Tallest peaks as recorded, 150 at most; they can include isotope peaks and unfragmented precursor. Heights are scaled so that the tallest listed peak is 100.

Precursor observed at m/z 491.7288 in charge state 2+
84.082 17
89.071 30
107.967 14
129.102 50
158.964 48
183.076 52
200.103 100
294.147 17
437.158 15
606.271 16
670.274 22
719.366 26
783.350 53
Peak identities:
294.147	y(2)
670.274	y(6)
783.350	y(7)
200.103	b(2)
129.102	y(1)-H2O
606.271	y(6)-CH4SO
183.076	b(2)-NH3
84.082	imm K-NH3
Interpretation: AQLSSSDM(+15.99)K
Match probability: 0.90
Modifications: oxidation on M8
Chemical formula: C38H67N11O17S
Calculated mass: 981.4437 Da
Matched intensity: 71%
Cleavages seen: 3 of 8
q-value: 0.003
From protein: Increased sodium tolerance protein 2 (IST2, P38250)
Position in protein: 410-418
Residues the ladder does not order: A1-Q2, S4-D7, M8-K9

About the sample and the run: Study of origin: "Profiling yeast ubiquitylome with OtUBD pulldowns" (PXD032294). Species of origin: Saccharomyces cerevisiae. Recorded for this sample: material: whole cell lysate, affinity pulldown eluate; medium: YPD; time: mid-exponential phase. The enzyme used for digestion was trypsin. Mass spectrometer used: Q Exactive.